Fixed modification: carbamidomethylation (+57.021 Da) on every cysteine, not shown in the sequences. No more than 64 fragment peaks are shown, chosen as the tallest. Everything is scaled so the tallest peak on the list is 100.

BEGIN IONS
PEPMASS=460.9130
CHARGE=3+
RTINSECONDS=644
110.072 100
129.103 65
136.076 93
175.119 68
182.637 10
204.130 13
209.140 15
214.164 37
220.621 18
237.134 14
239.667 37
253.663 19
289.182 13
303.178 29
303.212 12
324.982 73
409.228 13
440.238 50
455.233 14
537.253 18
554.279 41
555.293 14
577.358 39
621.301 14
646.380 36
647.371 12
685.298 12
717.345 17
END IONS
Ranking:
#1 HRIVASYNHQR [very high, 99%]
Modified residues: none
Elemental formula: C59H93N23O16
Calculated mass: 1379.7171 Da
Error: +0.1 ppm
Share of listed intensity explained: 65%
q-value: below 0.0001
Measured neutral mass: 1379.717 Da
Explained peaks:
110.072 → Imm-H
136.076 → Imm-Y
175.119 → y1
204.130 → b3++
220.621 → y3++
253.663 → b4++
289.182 → b5++
303.178 → y2
440.238 → y3
455.233 → precursor-NH3+++
537.253 → y4-NH3
554.279 → y4
577.358 → b5
646.380 → b6-H2O
647.371 → b6-NH3
717.345 → y5

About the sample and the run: Taxon: Dreissena polymorpha. The study looks for immune proteins of the zebra mussel Dreissena polymorpha by exposing pooled hemolymph ex vivo for 4 h to the protozoan Cryptosporidium parvum or to RNA poly I:C (a virus mimic), against unexposed controls. Hemocytes and plasma were analysed separately by label-free shotgun proteomics, with five replicates per condition and compartment. Proteolysis: trypsin. Mass spectrometer used: Q Exactive HF.